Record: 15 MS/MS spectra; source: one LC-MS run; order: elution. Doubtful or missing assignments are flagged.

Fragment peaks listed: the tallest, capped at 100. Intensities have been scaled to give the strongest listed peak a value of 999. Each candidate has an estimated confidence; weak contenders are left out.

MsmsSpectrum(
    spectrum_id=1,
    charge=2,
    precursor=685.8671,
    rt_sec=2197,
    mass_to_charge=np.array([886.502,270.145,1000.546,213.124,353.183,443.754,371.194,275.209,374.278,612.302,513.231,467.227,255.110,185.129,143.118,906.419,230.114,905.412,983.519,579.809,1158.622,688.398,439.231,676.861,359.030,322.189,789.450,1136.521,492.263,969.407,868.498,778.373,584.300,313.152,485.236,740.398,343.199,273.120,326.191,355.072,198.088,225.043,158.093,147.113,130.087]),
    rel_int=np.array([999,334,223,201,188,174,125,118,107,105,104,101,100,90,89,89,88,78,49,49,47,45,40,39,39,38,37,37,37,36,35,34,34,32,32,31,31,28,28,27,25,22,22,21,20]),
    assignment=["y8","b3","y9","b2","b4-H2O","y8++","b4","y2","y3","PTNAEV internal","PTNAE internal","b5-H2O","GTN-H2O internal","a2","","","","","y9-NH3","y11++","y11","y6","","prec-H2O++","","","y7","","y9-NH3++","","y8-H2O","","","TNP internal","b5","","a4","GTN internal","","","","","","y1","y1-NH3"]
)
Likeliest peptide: [Formyl]-ALGTNPTNAEVKK
Certainty: 85%
Share of listed intensity explained: 82%

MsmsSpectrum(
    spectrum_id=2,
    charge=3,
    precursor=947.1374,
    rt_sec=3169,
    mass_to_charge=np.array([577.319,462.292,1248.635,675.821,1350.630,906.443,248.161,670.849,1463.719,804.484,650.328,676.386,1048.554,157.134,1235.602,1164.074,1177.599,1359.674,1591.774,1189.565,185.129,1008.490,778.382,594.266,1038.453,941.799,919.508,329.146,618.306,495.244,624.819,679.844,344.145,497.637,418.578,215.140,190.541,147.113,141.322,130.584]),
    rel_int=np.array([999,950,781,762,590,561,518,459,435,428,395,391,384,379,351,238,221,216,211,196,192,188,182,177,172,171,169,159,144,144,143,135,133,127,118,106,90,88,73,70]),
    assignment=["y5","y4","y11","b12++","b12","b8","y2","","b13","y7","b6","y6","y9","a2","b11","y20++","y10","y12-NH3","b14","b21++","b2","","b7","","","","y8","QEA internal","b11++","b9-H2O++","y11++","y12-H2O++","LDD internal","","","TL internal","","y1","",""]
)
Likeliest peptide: ALQEAHQQTLDDLQAEEDKVN[Deamidated]TLTK
Certainty: 99%
Share of listed intensity explained: 87%

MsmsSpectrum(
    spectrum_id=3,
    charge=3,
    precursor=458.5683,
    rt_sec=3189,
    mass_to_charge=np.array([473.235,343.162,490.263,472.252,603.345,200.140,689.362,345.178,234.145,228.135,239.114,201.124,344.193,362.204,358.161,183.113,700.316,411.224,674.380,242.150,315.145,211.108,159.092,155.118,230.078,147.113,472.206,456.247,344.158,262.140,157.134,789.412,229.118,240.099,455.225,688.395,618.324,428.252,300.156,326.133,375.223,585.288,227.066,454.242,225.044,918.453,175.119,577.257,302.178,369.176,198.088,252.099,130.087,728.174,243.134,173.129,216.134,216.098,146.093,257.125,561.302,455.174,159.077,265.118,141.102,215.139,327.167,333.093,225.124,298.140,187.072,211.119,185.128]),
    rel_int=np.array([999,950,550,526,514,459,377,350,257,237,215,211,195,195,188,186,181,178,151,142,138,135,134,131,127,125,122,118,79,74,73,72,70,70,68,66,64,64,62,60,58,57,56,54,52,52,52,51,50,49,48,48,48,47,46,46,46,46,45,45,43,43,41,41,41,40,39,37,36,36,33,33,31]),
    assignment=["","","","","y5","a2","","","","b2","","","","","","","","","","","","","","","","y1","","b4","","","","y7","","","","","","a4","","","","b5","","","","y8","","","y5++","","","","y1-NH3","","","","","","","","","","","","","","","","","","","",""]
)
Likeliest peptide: [Carbamidomethyl]-VAEVEGEKVDNK
Certainty: 30%

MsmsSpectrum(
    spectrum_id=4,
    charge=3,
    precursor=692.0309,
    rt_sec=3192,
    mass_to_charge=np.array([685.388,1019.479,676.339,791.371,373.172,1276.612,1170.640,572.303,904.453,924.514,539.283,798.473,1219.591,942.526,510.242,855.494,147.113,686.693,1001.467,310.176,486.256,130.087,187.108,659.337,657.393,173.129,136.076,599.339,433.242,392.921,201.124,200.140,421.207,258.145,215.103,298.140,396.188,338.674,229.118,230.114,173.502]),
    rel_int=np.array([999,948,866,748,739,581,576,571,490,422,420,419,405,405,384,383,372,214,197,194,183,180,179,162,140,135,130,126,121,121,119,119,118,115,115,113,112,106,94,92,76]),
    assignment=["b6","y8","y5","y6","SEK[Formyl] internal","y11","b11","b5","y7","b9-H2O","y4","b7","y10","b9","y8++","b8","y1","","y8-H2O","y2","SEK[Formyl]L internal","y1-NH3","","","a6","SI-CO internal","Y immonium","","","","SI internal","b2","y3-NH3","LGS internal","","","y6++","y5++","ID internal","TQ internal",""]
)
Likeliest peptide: KASEK[Formyl]LLGSIDIDHTQYK
Certainty: 75%
Lower-ranked matches: [Formyl]-KASEKLLGSIDIDHTQYK, 10%

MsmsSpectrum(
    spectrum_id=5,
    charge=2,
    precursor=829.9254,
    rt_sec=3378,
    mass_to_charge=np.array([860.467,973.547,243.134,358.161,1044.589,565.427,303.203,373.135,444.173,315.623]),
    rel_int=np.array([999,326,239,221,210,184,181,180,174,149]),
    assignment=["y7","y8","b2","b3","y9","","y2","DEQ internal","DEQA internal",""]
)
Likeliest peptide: IEDEQALGMQLQK[Formyl]K
Certainty: 35%

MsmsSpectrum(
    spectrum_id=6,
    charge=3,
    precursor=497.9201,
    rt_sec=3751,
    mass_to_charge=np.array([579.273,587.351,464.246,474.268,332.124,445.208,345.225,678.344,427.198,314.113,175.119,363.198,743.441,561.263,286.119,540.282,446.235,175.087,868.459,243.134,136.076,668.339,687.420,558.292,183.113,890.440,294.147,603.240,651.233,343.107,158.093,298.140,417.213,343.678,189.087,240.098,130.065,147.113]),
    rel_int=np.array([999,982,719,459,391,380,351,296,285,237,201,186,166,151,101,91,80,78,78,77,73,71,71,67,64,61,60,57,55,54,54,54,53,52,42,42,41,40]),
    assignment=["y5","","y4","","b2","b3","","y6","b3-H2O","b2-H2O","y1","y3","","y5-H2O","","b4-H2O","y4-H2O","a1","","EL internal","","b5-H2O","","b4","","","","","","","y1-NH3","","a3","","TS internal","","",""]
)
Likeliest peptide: W[Oxidation]ELLQQVDTSTR
Certainty: 50%
Lower-ranked matches: EW[Oxidation]LLQQVDTSTR, 25%

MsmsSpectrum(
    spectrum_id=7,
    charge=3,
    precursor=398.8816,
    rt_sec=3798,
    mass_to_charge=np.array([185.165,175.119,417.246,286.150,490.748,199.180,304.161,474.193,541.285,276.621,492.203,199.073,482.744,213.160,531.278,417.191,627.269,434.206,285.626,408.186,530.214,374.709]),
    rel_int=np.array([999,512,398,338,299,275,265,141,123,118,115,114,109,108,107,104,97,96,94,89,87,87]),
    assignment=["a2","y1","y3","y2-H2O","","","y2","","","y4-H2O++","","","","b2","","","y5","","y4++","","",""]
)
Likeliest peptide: LVILEGELER, carrying an aluminium ion in place of three protons (+23.958 Da) at an undetermined site
Certainty: 90%

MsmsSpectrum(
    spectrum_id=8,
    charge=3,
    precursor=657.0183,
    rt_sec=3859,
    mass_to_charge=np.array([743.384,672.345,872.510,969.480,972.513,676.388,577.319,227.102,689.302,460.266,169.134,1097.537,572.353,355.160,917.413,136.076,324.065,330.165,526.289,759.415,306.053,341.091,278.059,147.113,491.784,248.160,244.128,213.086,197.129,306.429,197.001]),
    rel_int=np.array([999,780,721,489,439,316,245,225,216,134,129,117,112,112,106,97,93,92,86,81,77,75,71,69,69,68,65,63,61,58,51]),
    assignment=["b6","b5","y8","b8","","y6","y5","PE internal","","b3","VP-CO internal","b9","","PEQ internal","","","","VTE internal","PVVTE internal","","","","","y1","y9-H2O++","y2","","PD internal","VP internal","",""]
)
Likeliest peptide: [Carbamidomethyl]-FRVPDAPEQPVVTEVTK
Certainty: 70%

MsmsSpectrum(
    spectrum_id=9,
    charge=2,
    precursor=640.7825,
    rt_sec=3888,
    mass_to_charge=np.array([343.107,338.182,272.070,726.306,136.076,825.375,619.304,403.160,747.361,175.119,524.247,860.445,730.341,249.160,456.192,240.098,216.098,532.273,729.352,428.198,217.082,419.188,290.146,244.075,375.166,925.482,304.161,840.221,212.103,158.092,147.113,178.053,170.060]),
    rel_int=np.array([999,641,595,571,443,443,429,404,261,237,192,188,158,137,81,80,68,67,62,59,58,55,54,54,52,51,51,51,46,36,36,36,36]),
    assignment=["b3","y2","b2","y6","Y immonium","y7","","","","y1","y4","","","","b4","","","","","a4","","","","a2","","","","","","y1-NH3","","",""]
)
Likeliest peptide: C[Carbamidomethyl]Q[Ammonia-loss]ALVSDADYR
Certainty: 75%

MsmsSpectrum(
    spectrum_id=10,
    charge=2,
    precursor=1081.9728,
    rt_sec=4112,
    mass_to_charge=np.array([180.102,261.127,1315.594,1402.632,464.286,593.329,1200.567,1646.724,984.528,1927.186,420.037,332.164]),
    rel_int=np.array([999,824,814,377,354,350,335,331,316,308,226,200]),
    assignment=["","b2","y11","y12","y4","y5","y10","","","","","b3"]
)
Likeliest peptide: LM[Oxidation]AGQEDSN[Deamidated]GC[Carbamidomethyl]INYEAFVK
Certainty: 90%
Share of listed intensity explained: 60%

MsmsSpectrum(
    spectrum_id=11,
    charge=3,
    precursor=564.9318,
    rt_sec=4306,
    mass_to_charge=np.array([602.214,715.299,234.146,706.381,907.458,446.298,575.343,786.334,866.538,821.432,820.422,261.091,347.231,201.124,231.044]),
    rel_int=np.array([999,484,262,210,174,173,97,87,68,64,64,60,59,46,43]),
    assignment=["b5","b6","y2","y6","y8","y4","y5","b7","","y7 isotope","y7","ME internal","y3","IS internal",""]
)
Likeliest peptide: M[Oxidation]EID[Dehydrated]DLASNMEVISK
Certainty: 40%
Lower-ranked matches: M[Oxidation]EIDD[Dehydrated]LASNMEVISK, 40%; M[Oxidation]E[Dehydrated]IDDLASNMEVISK, 10%

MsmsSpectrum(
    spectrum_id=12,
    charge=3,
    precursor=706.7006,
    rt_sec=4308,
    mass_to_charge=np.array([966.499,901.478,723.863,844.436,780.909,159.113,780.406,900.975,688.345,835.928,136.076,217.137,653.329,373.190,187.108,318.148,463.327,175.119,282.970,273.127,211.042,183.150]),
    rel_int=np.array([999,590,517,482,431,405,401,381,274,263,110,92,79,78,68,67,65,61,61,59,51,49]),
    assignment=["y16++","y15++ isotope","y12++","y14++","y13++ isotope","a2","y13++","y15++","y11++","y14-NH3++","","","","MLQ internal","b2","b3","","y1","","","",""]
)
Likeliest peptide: SVMLQIAATELEK[Formyl]EESRR
Certainty: 30%
Lower-ranked matches: SVMLQIAAT[Formyl]ELEKEESRR, 5%; SVMLQIAATELEKEES[Formyl]RR, 5%

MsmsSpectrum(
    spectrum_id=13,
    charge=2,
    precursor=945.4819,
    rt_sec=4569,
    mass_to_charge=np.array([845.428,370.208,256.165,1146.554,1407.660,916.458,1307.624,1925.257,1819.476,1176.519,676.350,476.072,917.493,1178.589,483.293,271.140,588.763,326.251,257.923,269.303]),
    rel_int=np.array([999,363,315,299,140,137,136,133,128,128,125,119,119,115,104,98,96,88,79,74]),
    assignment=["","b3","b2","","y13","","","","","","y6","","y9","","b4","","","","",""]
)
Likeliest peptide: VK[Formyl]NLTEEMAGLDETIAK
Certainty: 20%
Lower-ranked matches: [Formyl]-VKNLTEEMAGLDETIAK, 20%

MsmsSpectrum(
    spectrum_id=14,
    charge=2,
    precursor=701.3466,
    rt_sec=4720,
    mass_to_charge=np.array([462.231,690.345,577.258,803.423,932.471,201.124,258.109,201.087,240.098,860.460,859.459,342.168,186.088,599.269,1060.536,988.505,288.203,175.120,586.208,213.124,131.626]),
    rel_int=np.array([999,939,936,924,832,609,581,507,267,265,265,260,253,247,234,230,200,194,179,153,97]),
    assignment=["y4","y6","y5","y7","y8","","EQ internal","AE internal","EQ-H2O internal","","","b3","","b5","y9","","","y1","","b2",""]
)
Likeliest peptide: [Formyl]-IAEQELLDASER
Certainty: 85%
Share of listed intensity explained: 77%

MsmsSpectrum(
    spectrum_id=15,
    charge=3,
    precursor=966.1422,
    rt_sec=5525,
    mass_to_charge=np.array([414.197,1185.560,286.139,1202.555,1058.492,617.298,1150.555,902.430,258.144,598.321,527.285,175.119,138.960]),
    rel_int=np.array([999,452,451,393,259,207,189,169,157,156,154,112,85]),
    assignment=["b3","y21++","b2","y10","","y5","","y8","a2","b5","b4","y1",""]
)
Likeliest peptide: [Carbamidomethyl]-VEQIAAIAQELNELDYHDAVNVNDR
Certainty: 40%

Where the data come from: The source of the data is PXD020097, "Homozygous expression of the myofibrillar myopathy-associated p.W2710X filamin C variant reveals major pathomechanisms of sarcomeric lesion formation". Organism of origin: Mus musculus. Experimental condition: material: soleus muscle fiber sarcoplasm, laser-microdissected; extract: tryptic digest. The enzyme used for digestion was trypsin. Instrument of acquisition: Q Exactive.